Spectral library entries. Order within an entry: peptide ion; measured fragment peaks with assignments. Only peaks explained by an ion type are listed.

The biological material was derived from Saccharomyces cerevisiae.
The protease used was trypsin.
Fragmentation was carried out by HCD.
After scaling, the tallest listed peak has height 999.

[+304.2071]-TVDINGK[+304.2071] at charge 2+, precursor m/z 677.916
305.214	219	cleaved tag
406.262	66	b1
451.320	195	y1
477.336	108	a2
487.320	68	b2-H2O
505.330	353	b2
508.342	999	y2
620.358	224	b3
622.386	61	y3
668.906	91	prec-H2O++
733.442	56	b4
735.470	112	y4
832.484	62	y5-H2O
833.468	84	y5-NH3
847.484	860	b5
850.494	293	y5
904.506	121	b6
949.563	42	y6
Chance of being right: 0.99

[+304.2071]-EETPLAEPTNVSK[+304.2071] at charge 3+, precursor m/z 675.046
171.113	96	TP-CO internal
181.097	74	TP-H2O internal
183.149	57	PL-CO internal
199.107	98	TP internal
201.087	41	AE internal
211.144	49	PL internal
216.098	48	TN internal
282.181	48	PLA internal
295.140	134	PTN-H2O internal
305.214	78	cleaved tag
313.151	228	PTN internal
411.224	36	PLAE internal
412.219	91	PTNV internal
434.258	106	b1
451.320	246	y1
475.286	77	y6++
535.306	24	a2
538.352	999	y2
563.300	201	b2
636.353	56	a3
637.421	222	y3
646.337	264	b3-H2O
664.348	763	b3
734.437	31	y4-NH3
743.389	33	b4-H2O
751.463	211	y4
835.485	23	y5-NH3
846.490	106	a5
852.511	105	y5
874.484	376	b5
917.527	35	a6
931.551	39	y6-H2O
932.540	42	y6-NH3
945.521	352	b6
949.563	203	y6
1046.570	70	a7
1074.563	613	b7
Chance of being right: 0.99

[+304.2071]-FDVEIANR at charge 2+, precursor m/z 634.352
158.092	76	y1-NH3
175.119	341	y1
272.135	132	y2-NH3
289.162	57	y2
305.214	106	cleaved tag
343.172	85	y3-NH3
344.145	45	DVE internal
360.199	79	y3
424.288	41	a1
452.283	94	b1
456.256	43	y4-NH3
473.283	348	y4
567.310	301	b2
602.325	53	y5
625.347	42	prec-H2O++
625.839	76	prec-NH3++
666.379	173	b3
684.367	41	y6-NH3
701.393	999	y6
767.425	48	a4
795.420	634	b4
799.394	61	y7-NH3
816.420	142	y7
908.504	191	b5
979.541	108	b6
Chance of being right: 0.99

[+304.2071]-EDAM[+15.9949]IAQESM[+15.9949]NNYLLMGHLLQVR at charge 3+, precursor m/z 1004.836
175.119	257	y1
200.103	74	AQ internal
305.215	97	cleaved tag
392.155	91	NNY internal
402.247	211	y3
434.257	105	b1
515.330	219	y4
533.813	97	y9++
549.284	225	b2
620.322	479	b3
628.415	263	y5
703.358	353	b4-CH4SO
765.474	210	y6
767.356	956	b4
816.441	262	b5-CH4SO
822.494	769	y7
880.440	525	b5
887.482	208	b6-CH4SO
951.478	507	b6
953.535	819	y8
1015.537	205	b7-CH4SO
1066.618	999	y9
1079.534	342	b7
1144.581	194	b8-CH4SO
1179.701	500	y10
1208.577	308	b8
1342.764	169	y11
1343.767	241	y11 isotope
1456.808	160	y12
1570.855	210	y13
Chance of being right: 0.99

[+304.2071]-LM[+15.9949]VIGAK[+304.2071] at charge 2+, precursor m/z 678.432
305.214	167	cleaved tag
390.303	143	a1
418.298	318	b1
451.320	199	y1
501.336	125	b2-CH4SO
522.357	95	y2
565.334	115	b2
579.379	399	y3
600.404	178	b3-CH4SO
636.407	42	a3
646.434	999	prec-CH4SO++
664.402	111	b3
692.463	238	y4
713.488	179	b4-CH4SO
749.491	27	a4
770.510	86	b5-CH4SO
777.487	110	b4
791.531	121	y5
834.507	34	b5
841.545	91	b6-CH4SO
874.568	236	y6-CH4SO
905.542	44	b6
938.565	49	y6
Chance of being right: 0.99